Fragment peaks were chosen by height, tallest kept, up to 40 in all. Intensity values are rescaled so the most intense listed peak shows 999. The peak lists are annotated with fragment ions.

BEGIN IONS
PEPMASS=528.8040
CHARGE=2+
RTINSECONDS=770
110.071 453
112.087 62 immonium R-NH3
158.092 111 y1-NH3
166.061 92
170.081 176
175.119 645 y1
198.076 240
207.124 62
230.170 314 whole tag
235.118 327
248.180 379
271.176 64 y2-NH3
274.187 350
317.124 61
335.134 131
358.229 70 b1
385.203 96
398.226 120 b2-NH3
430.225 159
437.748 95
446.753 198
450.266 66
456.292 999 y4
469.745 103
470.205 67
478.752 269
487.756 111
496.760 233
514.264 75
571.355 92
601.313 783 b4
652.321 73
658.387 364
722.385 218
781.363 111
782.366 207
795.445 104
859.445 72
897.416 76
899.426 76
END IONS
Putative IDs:
1. (+229.16)-QGADPALR (confidence 0.90)
Monoisotopic mass: 1055.5926 Da; Mass error: +0.8 ppm; Share of listed intensity explained: 38%; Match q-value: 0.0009; Neutral mass: 1055.593 Da; Order not shown by the fragments: G2-D4, P5-L7

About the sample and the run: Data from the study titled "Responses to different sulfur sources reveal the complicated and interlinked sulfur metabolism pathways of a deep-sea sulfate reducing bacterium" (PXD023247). The sample originates from Oceanidesulfovibrio marinus. Conditions of this sample: run type: fraction series; strain: CS1; material: cells. Proteolysis: trypsin. Acquired on Q Exactive Plus with HCD.